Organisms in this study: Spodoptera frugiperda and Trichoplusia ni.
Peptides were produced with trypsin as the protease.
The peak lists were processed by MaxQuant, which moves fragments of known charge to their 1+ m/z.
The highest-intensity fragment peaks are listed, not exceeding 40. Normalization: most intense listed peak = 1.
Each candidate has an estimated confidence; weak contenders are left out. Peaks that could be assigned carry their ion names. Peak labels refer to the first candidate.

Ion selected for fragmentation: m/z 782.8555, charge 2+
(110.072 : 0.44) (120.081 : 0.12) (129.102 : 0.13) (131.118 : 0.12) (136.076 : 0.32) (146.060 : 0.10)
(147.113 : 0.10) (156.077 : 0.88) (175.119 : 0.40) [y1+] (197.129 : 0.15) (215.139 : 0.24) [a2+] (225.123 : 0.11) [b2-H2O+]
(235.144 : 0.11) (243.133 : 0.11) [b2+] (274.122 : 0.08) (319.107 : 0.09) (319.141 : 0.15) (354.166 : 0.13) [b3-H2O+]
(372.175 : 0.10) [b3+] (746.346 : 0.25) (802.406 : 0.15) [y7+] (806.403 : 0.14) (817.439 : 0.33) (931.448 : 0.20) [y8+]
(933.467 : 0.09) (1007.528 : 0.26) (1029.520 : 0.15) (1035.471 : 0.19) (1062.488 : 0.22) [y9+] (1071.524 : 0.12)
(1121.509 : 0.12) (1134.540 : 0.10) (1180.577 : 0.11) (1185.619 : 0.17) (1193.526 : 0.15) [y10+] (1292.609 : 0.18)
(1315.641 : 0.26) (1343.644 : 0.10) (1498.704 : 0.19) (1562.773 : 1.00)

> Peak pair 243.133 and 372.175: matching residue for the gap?
The two peaks differ by 129.042; this matches glutamate (E), residue mass 129.043.

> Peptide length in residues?
Number of residues: 13.

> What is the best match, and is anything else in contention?
ELEMMENGEEVVR
Probability: 99%

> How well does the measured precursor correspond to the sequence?
Referenced to the computed m/z of 782.8527, the error is +3.5 ppm.

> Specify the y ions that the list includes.
y1, y7, y8, y9 and y10.

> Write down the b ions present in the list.
b2 and b3.

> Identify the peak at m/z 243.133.
For m/z 243.133, the assignment is b2+: the first 2 residues (EL), charge 1+.